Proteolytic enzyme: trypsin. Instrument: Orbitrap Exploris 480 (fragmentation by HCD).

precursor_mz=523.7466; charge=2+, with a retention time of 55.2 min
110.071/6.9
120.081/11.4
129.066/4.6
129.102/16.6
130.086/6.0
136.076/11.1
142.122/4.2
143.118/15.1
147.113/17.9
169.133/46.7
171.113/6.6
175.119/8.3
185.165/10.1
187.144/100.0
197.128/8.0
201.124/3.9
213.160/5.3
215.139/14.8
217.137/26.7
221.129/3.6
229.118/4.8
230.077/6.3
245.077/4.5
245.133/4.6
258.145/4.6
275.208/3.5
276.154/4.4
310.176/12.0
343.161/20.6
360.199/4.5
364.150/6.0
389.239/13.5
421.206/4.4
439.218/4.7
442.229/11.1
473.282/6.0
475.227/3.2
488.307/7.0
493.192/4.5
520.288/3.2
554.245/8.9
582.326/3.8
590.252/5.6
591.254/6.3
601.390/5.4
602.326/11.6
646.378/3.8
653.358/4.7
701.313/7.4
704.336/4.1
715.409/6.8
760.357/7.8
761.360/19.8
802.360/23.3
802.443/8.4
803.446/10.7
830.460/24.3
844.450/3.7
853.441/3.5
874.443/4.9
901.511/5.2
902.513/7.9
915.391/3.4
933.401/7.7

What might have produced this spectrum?
LMTFDEYK, confident, 99%

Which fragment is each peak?
ion	m/z
a2	217.137
y6	802.360
y1	147.113
y1-H2O	129.102
y2	310.176
imm(F)	120.081
imm(Y)	136.076
y4	554.245
y7	933.401
y5	701.313
TFD internal	364.150
y1-NH3	130.086
y3	439.218
b2	245.133
TFDE internal	493.192
y3-H2O	421.206
y7-H2O	915.391
Apparently also in the isolation window: KNPEIAAEIEQGIR (3+), giving y1 175.119, y4 473.282, b5 582.326, y5 602.326, b6 653.358, y6 715.409, y7 844.450, b8 853.441